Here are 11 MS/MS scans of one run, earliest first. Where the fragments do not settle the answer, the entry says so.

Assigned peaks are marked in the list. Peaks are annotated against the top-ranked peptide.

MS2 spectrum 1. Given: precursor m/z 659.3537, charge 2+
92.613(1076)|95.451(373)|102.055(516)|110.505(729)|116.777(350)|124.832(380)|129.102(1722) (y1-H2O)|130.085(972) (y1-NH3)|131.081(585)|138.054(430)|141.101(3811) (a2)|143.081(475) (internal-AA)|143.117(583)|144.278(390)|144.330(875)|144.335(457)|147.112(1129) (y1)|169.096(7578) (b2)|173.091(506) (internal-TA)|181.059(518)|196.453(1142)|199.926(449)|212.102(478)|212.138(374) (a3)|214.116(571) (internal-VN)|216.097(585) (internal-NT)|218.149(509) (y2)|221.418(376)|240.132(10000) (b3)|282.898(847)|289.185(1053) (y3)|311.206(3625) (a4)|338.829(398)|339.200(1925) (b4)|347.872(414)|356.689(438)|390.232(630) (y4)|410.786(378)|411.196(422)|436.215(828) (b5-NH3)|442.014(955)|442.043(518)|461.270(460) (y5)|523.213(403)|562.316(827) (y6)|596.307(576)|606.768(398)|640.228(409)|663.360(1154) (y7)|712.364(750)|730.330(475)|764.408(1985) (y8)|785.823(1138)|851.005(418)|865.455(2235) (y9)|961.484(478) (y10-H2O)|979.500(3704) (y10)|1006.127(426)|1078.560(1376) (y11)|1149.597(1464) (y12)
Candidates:
1. PAAVNTTTTATAAK 0.99
Monoisotopic mass: 1316.6936 Da
Mass error: -0.6 ppm
Observed mass: 1316.693 Da
Order not fixed by the main ion series: P1-A2

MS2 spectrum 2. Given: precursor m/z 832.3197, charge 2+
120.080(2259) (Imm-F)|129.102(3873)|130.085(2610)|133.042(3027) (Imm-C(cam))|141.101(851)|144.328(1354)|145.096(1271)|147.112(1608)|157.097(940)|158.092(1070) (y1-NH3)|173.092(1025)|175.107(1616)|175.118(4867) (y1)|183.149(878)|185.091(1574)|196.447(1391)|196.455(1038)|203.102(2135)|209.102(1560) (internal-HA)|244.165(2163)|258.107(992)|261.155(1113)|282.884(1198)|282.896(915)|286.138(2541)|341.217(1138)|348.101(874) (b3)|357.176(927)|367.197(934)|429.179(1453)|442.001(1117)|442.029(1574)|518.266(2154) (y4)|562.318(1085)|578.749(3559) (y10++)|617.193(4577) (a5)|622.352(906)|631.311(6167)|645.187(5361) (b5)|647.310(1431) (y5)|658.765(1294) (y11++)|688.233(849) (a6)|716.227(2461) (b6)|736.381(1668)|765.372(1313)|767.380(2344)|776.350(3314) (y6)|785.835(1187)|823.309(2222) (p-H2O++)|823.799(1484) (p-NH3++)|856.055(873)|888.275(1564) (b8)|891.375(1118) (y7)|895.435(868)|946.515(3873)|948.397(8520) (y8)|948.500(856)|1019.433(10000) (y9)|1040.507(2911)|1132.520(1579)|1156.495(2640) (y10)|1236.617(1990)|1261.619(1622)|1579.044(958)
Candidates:
1. C(+39.99)GFC(+57.02)HAGDEENQTR 0.70
Observed mass: 1662.625 Da

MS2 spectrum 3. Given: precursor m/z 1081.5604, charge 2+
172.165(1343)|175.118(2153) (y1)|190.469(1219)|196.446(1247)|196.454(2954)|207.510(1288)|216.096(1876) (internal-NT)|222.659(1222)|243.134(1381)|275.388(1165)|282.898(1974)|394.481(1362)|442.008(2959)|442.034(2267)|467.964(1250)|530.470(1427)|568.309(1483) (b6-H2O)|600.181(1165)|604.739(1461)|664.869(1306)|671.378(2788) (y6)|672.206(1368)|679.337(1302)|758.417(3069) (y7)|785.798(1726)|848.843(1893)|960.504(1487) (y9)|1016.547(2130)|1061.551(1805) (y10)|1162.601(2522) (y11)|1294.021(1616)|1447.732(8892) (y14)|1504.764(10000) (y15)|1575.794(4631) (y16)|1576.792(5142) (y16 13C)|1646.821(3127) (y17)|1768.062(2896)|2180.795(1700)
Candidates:
1. VINTSAAGPSTTTTTSPSQAIR as its M+1 isotope 0.90
Monoisotopic mass: 2160.1022 Da
Observed mass: 2161.106 Da (M+1 peak)
Order not fixed by the main ion series: V1-S5, P9-T11, P17-I21

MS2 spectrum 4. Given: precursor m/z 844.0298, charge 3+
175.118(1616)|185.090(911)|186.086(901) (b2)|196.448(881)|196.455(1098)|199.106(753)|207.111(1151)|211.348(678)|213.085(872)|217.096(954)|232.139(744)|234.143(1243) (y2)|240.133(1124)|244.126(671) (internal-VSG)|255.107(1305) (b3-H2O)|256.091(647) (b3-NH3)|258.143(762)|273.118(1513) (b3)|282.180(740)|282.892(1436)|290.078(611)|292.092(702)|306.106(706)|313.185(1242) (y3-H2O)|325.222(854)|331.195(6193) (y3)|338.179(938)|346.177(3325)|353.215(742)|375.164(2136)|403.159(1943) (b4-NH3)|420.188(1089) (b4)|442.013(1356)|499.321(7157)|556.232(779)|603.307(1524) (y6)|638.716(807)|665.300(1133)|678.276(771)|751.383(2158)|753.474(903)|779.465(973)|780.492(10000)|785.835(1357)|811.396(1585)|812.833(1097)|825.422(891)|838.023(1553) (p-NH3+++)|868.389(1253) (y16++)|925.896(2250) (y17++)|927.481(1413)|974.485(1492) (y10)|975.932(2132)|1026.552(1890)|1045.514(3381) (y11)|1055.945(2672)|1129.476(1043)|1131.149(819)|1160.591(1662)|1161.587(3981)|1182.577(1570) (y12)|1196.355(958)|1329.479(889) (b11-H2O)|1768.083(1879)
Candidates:
1. QGSFC(+57.02)VDC(+57.02)ETYHATGNVSGQPSK as its M+1 isotope 0.99
Monoisotopic mass: 2528.0696 Da
Observed mass: 2529.068 Da (M+1 peak)
Order not fixed by the main ion series: Q1-G2, C5-V6, C8-Y11, T14-V17, S18-Q20, S22-K23

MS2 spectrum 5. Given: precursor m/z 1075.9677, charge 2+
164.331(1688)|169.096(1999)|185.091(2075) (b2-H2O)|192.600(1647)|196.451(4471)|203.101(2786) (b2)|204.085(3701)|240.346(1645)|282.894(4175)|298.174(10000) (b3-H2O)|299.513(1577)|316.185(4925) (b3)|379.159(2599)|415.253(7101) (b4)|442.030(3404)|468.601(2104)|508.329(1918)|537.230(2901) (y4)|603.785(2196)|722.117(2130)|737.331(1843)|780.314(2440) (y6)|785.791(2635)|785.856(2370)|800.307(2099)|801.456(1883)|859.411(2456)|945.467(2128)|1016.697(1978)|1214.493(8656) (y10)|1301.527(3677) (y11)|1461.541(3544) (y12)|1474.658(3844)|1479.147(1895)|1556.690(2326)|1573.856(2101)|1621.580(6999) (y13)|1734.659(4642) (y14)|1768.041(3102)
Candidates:
1. TTIVIC(+57.02)C(+57.02)SPSSYNEC(+57.02)ETK as its M+2 isotope 0.99
Monoisotopic mass: 2147.9173 Da
Observed mass: 2149.921 Da (M+2 peak)
Order not fixed by the main ion series: P9-Y12, N13-E14, C15-K18

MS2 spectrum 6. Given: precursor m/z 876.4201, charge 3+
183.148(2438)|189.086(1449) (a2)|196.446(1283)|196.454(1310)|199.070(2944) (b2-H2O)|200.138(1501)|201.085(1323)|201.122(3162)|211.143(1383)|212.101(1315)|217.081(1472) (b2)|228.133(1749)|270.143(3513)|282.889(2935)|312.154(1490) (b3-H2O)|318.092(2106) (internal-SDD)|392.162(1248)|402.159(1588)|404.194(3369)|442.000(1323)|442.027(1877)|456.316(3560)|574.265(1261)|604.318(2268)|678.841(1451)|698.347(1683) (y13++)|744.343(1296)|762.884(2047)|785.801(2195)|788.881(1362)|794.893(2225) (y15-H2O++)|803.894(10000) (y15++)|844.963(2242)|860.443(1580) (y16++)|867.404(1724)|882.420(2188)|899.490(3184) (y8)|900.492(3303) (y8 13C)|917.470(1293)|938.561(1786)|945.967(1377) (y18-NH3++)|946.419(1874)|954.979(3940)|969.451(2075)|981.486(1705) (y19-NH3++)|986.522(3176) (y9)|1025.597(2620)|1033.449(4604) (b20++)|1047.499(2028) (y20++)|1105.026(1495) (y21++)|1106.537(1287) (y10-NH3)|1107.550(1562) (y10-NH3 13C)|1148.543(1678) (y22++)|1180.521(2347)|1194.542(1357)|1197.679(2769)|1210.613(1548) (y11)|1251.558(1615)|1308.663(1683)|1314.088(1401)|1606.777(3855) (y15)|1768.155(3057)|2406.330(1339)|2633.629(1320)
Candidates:
1. ESISDDASTLPNGQSHSPELNGLTR as its M+2 isotope 0.90
Monoisotopic mass: 2624.2314 Da
Observed mass: 2626.238 Da (M+2 peak)
Order not fixed by the main ion series: E1-S2, D6-T9, P11-N12, G13-Q14, S15-H16, P18-L20, N21-R25

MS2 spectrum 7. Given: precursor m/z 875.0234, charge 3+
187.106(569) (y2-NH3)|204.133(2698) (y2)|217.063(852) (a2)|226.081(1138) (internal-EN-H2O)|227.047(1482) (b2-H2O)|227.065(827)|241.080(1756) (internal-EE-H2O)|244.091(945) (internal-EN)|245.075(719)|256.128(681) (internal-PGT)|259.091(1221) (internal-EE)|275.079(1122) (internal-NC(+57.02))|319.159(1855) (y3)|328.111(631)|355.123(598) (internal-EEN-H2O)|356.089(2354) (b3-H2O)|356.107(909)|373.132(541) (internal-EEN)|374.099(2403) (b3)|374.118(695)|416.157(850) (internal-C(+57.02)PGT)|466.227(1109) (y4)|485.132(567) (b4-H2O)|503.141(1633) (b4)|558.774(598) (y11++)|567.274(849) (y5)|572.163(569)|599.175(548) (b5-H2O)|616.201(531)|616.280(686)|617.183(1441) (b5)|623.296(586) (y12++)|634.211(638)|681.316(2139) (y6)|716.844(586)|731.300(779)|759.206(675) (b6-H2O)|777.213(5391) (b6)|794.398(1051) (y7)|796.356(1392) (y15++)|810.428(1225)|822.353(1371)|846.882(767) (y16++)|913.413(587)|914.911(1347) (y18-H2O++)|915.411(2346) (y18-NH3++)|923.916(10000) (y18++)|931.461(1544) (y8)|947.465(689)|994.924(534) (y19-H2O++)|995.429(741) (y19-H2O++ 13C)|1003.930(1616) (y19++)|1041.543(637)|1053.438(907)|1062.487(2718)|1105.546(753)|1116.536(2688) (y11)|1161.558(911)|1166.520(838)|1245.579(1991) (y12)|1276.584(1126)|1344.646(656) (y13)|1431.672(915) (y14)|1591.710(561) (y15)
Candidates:
1. C(+39.99)TEENC(+57.02)PGTC(+57.02)SVEGGAHINTFDGK 0.75
Observed mass: 2622.048 Da

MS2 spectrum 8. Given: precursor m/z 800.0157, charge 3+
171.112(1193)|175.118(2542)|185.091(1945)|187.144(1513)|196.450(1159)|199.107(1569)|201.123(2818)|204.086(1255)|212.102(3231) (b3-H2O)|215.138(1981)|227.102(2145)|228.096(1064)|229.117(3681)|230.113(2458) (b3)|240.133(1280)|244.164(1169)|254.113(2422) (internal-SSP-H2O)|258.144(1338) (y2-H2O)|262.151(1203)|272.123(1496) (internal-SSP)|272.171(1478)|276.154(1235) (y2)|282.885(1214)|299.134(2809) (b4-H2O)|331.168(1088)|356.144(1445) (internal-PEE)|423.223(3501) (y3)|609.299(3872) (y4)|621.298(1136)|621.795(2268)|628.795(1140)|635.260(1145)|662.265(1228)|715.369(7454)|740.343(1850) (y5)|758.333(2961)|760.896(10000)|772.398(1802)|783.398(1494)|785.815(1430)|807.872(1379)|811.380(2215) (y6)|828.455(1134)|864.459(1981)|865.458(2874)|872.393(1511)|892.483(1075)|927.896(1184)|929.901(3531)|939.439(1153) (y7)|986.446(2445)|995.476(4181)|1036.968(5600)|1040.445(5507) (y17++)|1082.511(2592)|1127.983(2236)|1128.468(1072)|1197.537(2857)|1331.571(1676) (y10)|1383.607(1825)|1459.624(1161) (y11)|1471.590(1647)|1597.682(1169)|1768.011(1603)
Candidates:
1. AASSPEEGAHQDNYQAMWFEK as its M+2 isotope 0.99
Monoisotopic mass: 2395.0175 Da
Observed mass: 2397.025 Da (M+2 peak)
Order not fixed by the main ion series: A1-S3, P5-H10, D12-Y14, E20-K21

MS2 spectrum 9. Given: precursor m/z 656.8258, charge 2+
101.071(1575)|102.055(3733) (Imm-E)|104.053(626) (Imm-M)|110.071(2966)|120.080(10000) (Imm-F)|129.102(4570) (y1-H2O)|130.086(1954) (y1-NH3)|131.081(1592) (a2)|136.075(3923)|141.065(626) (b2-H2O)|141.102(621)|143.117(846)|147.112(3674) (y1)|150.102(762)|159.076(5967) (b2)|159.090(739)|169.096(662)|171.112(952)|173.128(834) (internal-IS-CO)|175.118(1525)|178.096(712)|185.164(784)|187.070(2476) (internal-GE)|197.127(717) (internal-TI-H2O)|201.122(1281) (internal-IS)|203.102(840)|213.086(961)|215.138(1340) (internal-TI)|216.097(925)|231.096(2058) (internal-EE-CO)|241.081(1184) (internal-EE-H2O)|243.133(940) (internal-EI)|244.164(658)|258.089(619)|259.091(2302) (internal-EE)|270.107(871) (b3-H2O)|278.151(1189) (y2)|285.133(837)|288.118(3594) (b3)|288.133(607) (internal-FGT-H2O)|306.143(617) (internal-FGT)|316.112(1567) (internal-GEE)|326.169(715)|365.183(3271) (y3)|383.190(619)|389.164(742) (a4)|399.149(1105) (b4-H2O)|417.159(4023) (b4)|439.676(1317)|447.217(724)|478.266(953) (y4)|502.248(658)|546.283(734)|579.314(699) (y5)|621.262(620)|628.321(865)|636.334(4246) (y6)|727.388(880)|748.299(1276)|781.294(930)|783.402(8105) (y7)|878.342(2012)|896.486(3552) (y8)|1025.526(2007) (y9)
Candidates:
1. TGEEIFGTISMK 0.99
Monoisotopic mass: 1311.6381 Da
Mass error: -0.8 ppm
Observed mass: 1311.637 Da
Order not fixed by the main ion series: T1-G2

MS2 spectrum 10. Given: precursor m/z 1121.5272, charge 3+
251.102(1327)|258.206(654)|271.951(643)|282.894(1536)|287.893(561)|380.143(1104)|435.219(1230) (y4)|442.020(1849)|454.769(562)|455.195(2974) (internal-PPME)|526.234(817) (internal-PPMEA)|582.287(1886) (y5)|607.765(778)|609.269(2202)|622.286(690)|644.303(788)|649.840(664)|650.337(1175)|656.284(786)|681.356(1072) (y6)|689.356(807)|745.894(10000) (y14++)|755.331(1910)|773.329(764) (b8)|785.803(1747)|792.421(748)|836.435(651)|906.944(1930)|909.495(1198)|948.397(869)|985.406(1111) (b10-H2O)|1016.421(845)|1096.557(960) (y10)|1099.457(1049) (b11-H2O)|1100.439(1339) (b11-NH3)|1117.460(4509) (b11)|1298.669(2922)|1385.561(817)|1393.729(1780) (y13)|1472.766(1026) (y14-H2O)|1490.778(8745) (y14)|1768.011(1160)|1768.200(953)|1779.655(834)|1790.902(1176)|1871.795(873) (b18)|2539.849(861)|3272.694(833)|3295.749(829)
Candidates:
1. TPPSSSSETENPPMEATQPPSLSQSLVFSNSK as its M+1 isotope 0.90
Monoisotopic mass: 3360.5667 Da
Observed mass: 3361.560 Da (M+1 peak)
Order not fixed by the main ion series: T1-E8, T9-N11, P12-Q18, P20-L22, S23-L26, S29-K32

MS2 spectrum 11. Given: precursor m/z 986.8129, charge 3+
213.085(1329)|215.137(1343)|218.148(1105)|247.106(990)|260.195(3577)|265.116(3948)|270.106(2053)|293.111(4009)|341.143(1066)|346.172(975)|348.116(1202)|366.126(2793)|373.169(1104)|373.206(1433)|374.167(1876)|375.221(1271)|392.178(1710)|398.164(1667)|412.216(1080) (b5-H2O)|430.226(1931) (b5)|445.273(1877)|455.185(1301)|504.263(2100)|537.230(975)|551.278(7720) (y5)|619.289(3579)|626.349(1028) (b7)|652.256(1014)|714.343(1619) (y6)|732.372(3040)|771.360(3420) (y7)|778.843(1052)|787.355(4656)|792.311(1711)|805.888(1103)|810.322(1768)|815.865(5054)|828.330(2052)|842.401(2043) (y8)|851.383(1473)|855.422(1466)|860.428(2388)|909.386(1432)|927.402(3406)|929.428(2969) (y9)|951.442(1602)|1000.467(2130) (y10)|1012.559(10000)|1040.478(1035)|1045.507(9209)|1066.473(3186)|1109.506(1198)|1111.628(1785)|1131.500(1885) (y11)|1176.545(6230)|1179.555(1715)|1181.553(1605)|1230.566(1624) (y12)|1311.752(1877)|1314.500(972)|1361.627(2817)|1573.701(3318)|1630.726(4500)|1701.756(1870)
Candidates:
1. LASSAPVWQQDSSAVTVVMASAGYPGSYK as its M+1 isotope 0.40
2. LASSAPVWQ(+0.98)QDSSAVTVVMASAGYPGSYK 0.25
3. LASSAPVWQQ(+0.98)DSSAVTVVMASAGYPGSYK 0.25
A deamidated peptide is hard to tell from a heavier isotope of the unmodified one.
Observed mass: 2957.417 Da (M+1 peak)

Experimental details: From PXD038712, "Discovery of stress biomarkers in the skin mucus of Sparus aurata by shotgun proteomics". The biological source of the sample is Sparus aurata. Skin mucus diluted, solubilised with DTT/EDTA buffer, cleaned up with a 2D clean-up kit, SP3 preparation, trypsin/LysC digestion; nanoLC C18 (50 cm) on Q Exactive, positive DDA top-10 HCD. Conditions of this sample: material: skin mucus; treatment: repeated net-handling. The digest was prepared with trypsin. Instrument | Q Exactive.